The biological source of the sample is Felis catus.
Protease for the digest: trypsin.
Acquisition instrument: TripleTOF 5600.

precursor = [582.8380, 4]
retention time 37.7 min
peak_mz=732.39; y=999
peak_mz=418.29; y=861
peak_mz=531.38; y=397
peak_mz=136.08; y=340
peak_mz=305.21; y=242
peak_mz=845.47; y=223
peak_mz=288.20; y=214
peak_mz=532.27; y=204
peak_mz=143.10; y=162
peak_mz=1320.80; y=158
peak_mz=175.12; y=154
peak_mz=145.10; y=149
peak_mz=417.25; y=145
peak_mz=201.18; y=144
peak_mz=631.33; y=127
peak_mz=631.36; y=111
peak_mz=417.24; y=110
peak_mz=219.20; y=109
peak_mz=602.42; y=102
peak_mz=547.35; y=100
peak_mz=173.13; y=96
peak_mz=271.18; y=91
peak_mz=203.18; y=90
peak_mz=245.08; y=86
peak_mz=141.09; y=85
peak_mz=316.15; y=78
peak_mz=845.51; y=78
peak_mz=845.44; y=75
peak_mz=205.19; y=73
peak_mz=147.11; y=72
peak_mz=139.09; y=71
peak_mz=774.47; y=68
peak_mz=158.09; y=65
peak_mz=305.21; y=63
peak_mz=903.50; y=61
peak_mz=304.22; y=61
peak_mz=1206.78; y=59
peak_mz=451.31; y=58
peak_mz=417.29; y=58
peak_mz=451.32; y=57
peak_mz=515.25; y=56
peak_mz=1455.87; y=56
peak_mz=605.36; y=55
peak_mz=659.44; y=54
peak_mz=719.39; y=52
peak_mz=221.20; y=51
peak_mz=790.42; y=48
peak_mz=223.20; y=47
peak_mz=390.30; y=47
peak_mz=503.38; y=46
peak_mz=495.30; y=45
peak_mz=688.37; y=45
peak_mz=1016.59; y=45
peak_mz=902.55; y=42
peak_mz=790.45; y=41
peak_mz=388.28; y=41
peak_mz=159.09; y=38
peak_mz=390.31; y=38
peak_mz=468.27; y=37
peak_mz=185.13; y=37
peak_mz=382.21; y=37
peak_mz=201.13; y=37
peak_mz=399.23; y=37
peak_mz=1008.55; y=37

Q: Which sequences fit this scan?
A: [+304.2054]-ILAGDK[+304.2054]NYITVDELR - 0.99

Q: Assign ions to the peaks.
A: 175.12 is y1 +R, 288.20 is y2 +L, 417.25 is y3 +E, 532.27 is y4 +D, 631.33 is y5 +V, 732.39 is y6 +T, 845.47 is y7 +I, 1008.55 is y8 +Y, 418.29 is b1 +[+304.2054]-I, 531.38 is b2 +L, 602.42 is b3 +A, 659.44 is b4 +G, 774.47 is b5 +D, 1206.78 is b6 +K[+304.2054], 1320.80 is b7 +N, 158.09 is y1-NH3, 271.18 is y2-NH3, 399.23 is y3-H2O, 515.25 is y4-NH3, 390.30 is a1, 503.38 is a2, 173.13 is internal-TV-CO, 185.13 is internal-LA, 201.13 is internal-TV, 245.08 is internal-DE, 316.15 is internal-TVD, 547.35 is internal-K[+304.2054]N, 136.08 is imm Y, 305.21 is whole tag

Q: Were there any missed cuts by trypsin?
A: 1 missed, following K6.

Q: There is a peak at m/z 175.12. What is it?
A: You are looking at y1 at m/z 175.12, which corresponds to the last residue (R), charge 1+.

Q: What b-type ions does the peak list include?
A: b1, b2, b3, b4, b5, b6 and b7.

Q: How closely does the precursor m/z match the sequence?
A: -3.5 ppm, based on a calculated m/z of 582.8400.